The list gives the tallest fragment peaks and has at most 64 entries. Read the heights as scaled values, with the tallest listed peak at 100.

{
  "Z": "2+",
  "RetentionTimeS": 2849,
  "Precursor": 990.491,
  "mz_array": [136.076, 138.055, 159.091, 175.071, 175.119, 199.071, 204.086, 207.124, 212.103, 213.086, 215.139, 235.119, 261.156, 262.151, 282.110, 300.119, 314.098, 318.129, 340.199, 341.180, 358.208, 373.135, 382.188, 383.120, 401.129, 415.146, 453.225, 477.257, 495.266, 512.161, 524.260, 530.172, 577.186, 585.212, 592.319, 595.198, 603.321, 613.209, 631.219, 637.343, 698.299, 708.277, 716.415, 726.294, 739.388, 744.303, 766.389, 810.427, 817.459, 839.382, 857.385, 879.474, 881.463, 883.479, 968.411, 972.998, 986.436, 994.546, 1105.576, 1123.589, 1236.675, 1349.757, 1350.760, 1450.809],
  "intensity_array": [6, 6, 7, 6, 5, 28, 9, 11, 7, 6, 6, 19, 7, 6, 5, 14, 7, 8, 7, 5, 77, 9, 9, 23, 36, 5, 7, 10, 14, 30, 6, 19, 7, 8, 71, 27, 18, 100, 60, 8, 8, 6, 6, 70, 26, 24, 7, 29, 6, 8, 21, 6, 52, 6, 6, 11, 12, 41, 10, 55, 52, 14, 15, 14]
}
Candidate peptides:
* (pyro)-QSDSETLLELAAFPHPNK - 99%
Mods: cyclisation to pyroglutamate on the N-terminus
Matched intensity: 84%
Cleavages seen: 15 of 17
Residues whose order the peaks leave open: Q1-S2, N17-K18
Ions assigned:
- 261.156: y2+
- 358.208: y3+
- 495.266: y4+
- 592.319: y5+
- 739.388: y6+
- 810.427: y7+
- 881.463: y8+
- 994.546: y9+
- 1123.589: y10+
- 1236.675: y11+
- 1349.757: y12+
- 1450.809: y13+
- 199.071: b2+
- 314.098: b3+
- 401.129: b4+
- 530.172: b5+
- 631.219: b6+
- 744.303: b7+
- 857.385: b8+
- 986.436: b9+
- 340.199: y3-H2O+
- 341.180: y3-NH3+
- 477.257: y4-H2O+
- 1105.576: y10-H2O+
- 383.120: b4-H2O+
- 512.161: b5-H2O+
- 613.209: b6-H2O+
- 726.294: b7-H2O+
- 839.382: b8-H2O+
- 968.411: b9-H2O+
- 373.135: a4+
- 207.124: internal PH-CO
- 212.103: internal PN
- 215.139: internal TL
- 235.119: internal PH
- 300.119: internal SET-H2O
- 318.129: internal SET
- 382.188: internal FPH
- 453.225: internal AFPH
- 1350.760: y12+ 13C

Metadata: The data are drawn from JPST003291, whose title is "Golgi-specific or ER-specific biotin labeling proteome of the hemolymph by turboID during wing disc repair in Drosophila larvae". Organism(s): Drosophila melanogaster. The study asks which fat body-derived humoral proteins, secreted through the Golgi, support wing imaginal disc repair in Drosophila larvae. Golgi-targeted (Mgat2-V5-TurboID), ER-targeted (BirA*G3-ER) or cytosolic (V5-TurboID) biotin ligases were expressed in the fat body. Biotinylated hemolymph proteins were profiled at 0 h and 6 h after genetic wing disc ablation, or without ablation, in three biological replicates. Conditions of this sample: material: larval hemolymph; genotype: fat body Mgat2-V5-TurboID (Golgi-targeted); treatment: wing disc ablation. Proteins were subjected to digestion with trypsin. How were the spectra acquired? On Q Exactive, using HCD.